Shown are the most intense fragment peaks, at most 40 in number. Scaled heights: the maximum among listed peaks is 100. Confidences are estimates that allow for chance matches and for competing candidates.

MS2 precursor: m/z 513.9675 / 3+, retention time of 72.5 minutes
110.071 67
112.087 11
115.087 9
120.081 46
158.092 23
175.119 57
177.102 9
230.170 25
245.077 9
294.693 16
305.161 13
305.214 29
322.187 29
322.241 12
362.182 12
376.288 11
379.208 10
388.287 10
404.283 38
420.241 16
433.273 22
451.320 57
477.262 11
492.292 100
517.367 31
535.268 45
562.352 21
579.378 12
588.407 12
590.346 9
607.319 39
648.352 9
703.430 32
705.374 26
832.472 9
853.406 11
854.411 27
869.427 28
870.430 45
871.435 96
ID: (tmtpro)-VIADEEQK(tmtpro)
Conf.: 99%
Other candidates: nothing close
PTMs: a TMTpro tag on the N-terminus and a TMTpro tag on K8
Formula: C55[13C]14H116N12[15N]4O22
Cleavages seen: 7 of 7
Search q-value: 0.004
From protein: Tripartite motif-containing protein 44 (TRIM44, Q96DX7)
Protein positions: 269-276
Order taken from the database: none
Labelled peaks:
intact tag: 305.214
a1: 376.288
b1: 404.283
y1: 451.320
b2: 517.367
y2-NH3: 562.352
y2: 579.378
b3: 588.407
b4: 703.430
b5: 832.472

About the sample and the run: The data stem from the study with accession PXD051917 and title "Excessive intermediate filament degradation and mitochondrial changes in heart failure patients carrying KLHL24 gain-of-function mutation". Sample species: Homo sapiens. The digest was prepared with trypsin. Setup: Orbitrap Exploris 480, HCD.